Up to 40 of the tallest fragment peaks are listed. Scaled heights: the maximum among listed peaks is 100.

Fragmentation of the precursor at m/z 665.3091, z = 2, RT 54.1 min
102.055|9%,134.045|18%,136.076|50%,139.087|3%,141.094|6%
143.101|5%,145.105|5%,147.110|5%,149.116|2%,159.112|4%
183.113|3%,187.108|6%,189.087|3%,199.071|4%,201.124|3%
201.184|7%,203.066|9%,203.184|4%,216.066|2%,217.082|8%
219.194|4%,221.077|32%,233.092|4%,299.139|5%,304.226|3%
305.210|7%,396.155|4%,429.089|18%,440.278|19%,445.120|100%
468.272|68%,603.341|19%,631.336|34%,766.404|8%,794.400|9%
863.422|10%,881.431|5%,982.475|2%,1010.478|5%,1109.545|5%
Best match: [+304.2054]-YYYSEVSD [high]
Chemical formula: C54[13C]7H84N11[15N]O21 | Calculated mass: 1328.6079 Da | Bond coverage: 7 of 7 | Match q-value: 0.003 | From protein: MIF4G domain-containing protein (Mif4gd, Q6AXU7) | Observed mass: 1328.604 Da
Peak labels: 102.055 (imm. E), 134.045 (y(1)), 136.076 (imm. Y), 159.112 (int. VS-CO), 187.108 (int. VS), 189.087 (int. SE-CO), 199.071 (int. SE-H2O), 203.066 (y(2)-H2O), 217.082 (int. SE), 221.077 (y(2)), 305.210 (cleaved tag), 440.278 (a(1)), 468.272 (b(1)), 603.341 (a(2)), 631.336 (b(2)), 766.404 (a(3)), 794.400 (b(3)), 863.422 (b(4)-H2O), 881.431 (b(4)), 982.475 (a(5)), 1010.478 (b(5)), 1109.545 (b(6))

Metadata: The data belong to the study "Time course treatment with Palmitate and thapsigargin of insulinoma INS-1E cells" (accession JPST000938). Derived from Rattus rattus. Experimental condition: material: INS-1E insulinoma cells; strain: INS-1E. Protease for the digest: trypsin. The spectra come from LTQ Orbitrap Velos, and fragmentation was by HCD.